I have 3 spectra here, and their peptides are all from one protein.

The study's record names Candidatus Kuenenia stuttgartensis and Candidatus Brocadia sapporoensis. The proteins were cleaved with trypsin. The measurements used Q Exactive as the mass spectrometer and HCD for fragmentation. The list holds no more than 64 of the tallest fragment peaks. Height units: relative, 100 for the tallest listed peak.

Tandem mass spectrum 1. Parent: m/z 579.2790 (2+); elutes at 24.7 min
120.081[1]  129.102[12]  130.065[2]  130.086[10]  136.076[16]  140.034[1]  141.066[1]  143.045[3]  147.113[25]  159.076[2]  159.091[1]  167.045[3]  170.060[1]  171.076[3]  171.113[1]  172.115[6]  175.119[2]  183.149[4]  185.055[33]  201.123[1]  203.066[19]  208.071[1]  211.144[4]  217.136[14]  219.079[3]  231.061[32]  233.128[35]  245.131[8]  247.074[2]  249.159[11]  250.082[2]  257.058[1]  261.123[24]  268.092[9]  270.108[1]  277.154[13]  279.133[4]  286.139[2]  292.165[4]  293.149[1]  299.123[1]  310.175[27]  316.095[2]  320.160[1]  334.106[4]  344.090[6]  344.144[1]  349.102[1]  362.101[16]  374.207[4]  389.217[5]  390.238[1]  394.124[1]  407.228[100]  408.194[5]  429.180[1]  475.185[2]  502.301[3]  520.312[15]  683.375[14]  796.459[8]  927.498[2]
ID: DDMLYLPYK, 99%
Annotation: 129.102 [y1-H2O+], 130.086 [y1-NH3+], 136.076 [imm. Y], 147.113 [y1+], 183.149 [internal-LP-CO], 203.066 [a2+], 211.144 [internal-LP], 217.136 [internal-ML-CO], 219.079 [internal-DM-CO], 231.061 [b2+], 233.128 [internal-PY-CO], 245.131 [internal-ML], 247.074 [internal-DM], 249.159 [internal-LY-CO], 261.123 [internal-PY], 277.154 [internal-LY], 292.165 [y2-H2O+], 293.149 [y2-NH3+], 310.175 [y2+], 334.106 [a3+], 344.090 [b3-H2O+], 362.101 [b3+], 374.207 [internal-YLP], 389.217 [y3-H2O+], 390.238 [internal-LYL], 407.228 [y3+], 408.194 [internal-MLY], 475.185 [b4+], 502.301 [y4-H2O+], 520.312 [y4+], 683.375 [y5+], 796.459 [y6+], 927.498 [y7+]

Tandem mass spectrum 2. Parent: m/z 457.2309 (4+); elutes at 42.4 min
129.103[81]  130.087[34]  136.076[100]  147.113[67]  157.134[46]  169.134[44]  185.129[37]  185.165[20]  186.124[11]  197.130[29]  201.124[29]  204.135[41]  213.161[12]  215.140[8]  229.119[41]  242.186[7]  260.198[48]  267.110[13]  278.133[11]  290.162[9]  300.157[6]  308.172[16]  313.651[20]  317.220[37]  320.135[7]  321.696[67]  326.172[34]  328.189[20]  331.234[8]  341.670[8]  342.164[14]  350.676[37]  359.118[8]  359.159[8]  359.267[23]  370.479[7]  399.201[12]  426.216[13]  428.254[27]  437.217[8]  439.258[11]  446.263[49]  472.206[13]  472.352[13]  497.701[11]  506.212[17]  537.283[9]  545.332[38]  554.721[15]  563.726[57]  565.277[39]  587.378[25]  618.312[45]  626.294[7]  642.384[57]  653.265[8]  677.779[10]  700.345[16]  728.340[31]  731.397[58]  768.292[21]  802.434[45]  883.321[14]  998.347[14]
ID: KDDHRDEDDIDLVIK, 99%
Annotation: 129.103 [y1-H2O+], 130.087 [y1-NH3+], 147.113 [y1+], 242.186 [y2-H2O+], 260.198 [y2+], 359.159 [b3+], 359.267 [y3+], 472.352 [y4+], 497.701 [b8-NH3++], 506.212 [b8++], 554.721 [b9-H2O++], 563.726 [b9++], 587.378 [y5+], 677.779 [b11++]
Looks chimeric with: GLHEAGYPVELGK (3+, m/z 457.24): 204.135 [y2+], 308.172 [b3+], 317.220 [y3+], 437.217 [b4+], 446.263 [y4+], 545.332 [y5+], 565.277 [b6+], 642.384 [y6+], 728.340 [b7+]

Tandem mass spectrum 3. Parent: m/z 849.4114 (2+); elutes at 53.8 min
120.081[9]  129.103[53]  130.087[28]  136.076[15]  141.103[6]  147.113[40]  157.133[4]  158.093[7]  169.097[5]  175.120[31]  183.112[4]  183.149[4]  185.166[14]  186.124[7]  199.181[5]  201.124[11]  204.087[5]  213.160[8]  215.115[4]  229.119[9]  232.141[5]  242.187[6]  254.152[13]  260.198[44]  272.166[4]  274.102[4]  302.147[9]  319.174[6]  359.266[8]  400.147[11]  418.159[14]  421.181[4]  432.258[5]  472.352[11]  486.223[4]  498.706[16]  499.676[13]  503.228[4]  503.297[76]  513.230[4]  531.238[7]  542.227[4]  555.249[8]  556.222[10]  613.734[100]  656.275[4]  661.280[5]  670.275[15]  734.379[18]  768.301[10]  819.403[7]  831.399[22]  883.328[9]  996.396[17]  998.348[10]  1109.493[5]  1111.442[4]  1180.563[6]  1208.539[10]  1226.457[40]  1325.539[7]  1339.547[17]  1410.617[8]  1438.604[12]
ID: DDHRDEDDIDLVIK, 90%
Annotation: 129.103 [y1-H2O+], 130.087 [y1-NH3+], 147.113 [y1+], 185.166 [internal-LV-CO], 201.124 [internal-DI-CO], 213.160 [internal-LV], 229.119 [internal-DI], 242.187 [y2-H2O+], 260.198 [y2+], 359.266 [y3+], 472.352 [y4+], 499.676 [b8++], 556.222 [b9++], 613.734 [b10++], 661.280 [b11-H2O++], 670.275 [b11++], 734.379 [y12++], 768.301 [b6+], 883.328 [b7+], 998.348 [b8+], 1111.442 [b9+], 1226.457 [b10+], 1339.547 [b11+], 1410.617 [a12+], 1438.604 [b12+]

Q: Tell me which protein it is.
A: Hypothetical (Triheme) protein (KsCSTR_28140, Q1Q0T9, Kuenenia stuttgartiensis).

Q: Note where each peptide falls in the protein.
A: KDDHRDEDDIDLVIK (194-208), DDHRDEDDIDLVIK (195-208), DDMLYLPYK (225-233).

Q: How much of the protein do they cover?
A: They account for 24 of the protein's 236 residues (10%).